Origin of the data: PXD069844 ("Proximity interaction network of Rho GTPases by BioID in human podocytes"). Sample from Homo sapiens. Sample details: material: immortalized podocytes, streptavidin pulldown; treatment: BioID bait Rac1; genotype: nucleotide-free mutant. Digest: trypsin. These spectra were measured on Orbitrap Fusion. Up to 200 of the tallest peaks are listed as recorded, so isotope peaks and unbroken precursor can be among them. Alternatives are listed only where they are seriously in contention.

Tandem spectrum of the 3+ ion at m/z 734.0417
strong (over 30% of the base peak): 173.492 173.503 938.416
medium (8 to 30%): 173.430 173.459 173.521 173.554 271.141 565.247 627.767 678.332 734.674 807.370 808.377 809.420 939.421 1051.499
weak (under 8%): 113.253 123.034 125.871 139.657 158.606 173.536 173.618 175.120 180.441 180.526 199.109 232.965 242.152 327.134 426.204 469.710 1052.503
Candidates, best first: {"AAQLPNDVVLQIMELC[+58.0055]GATR": "highly likely, 90%"}
Chemical formula: C93H158N26O31S2; Cleavages seen: 8 of 19; Species: Homo sapiens; Precursor neutral mass: 2199.103 Da; Residues the ladder does not order: A1-Q3, L4-V8, V9-Q11, C16-T19
Fragment assignments:
175.120  y1
271.141  b3
327.134  internal PND
426.204  internal PNDV
469.710  y8++
565.247  y5
678.332  y6
807.370  y7
808.377  y7 13C
809.420  b8
938.416  y8
939.421  y8 13C
1051.499  y9
1052.503  y9 13C